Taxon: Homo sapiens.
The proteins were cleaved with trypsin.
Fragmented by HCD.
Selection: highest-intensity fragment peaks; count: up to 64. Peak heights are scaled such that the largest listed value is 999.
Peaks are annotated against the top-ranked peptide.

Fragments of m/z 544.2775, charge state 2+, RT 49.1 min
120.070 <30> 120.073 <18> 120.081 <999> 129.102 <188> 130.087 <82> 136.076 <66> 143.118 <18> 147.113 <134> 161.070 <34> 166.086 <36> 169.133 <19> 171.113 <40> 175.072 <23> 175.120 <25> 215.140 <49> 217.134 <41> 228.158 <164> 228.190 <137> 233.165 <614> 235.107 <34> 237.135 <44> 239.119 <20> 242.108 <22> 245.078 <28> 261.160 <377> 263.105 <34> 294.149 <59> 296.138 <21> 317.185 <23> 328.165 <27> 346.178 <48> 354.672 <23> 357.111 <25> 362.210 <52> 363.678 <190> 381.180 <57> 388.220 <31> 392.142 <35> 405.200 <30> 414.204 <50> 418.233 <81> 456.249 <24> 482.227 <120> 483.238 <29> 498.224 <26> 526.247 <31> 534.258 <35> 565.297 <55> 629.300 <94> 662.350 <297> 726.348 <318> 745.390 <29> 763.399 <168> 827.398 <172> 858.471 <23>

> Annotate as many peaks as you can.
147.113 is y1 +K, 294.149 is y2 +M(ox), 381.180 is y3 +S, 482.227 is y4 +T, 629.300 is y5 +F, 726.348 is y6 +P, 363.678 is y6^2, 827.398 is y7 +T, 414.204 is y7^2, 261.160 is b2 +FL, 362.210 is b3 +T, 129.102 is y1-18, 130.087 is y1-17, 317.185 is y3-64, 418.233 is y4-64, 565.297 is y5-64, 662.350 is y6-64, 354.672 is y6-18^2, 763.399 is y7-64, 405.200 is y7-18^2, 233.165 is a2, 215.140 is internal LT, 328.165 is internal TPF-18, 346.178 is internal TPF, 120.081 is imm. F

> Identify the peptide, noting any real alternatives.
FLTPFTSM(ox)K 99%

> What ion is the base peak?
The signal at m/z 120.081 is annotated imm. F: the immonium ion of phenylalanine.

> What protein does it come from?
Inter-alpha-trypsin inhibitor heavy chain H5 (ITIH5, Q86UX2), residues 614 to 622.

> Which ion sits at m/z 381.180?
The ion observed at m/z 381.180 is y3. It represents the last 3 residues (SMK), charge 1+.